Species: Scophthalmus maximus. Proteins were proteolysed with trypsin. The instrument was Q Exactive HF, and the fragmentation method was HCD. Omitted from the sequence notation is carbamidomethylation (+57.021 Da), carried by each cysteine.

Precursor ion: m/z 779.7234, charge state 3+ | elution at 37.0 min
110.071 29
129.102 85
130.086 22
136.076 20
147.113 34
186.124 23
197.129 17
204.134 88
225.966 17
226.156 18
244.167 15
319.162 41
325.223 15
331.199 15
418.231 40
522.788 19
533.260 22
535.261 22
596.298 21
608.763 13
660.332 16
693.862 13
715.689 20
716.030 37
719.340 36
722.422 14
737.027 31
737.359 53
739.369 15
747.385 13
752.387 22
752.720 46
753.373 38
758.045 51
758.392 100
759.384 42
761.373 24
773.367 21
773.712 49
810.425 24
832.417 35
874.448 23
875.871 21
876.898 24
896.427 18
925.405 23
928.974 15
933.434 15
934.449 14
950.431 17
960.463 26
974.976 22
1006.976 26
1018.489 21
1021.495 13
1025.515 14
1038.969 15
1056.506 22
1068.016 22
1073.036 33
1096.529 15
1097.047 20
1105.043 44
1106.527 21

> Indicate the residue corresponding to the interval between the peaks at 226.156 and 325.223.
Taking the difference yields 99.067, in agreement with valine (V), residue mass 99.068.

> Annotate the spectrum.
147.113 y1 +K | 204.134 y2 +G | 319.162 y3 +D | 418.231 y4 +V | 533.260 y5 +D | 719.340 y6 +W | 832.417 y7 +L | 1018.489 y8 +W | 876.898 y14++ | 933.434 y15++ +L | 1006.976 y16++ +F | 1056.506 y17++ +V | 1105.043 y18++ +P | 737.027 y18+++ | 226.156 b2 +KP | 325.223 b3 +V | 722.422 b6 +FLH | 522.788 b9++ +QGH | 596.298 b10++ +M(+15.99) | 660.332 b11++ +Q | 753.373 b12++ +W | 960.463 b15++ +LWD | 129.102 y1-H2O | 130.086 y1-NH3 | 186.124 y2-H2O | 974.976 y16-CH4SO++ | 1073.036 y18-CH4SO++ | 1096.529 y18-NH3++ | 758.392 prec-CH4SO+++ | 773.712 prec-H2O+++ | 197.129 internal PV | 110.071 H immonium | 737.359 y18+++ isotope

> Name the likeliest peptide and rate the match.
1. KPVFLHQGHM(+15.99)QWLWDVDGK, very strong, 99%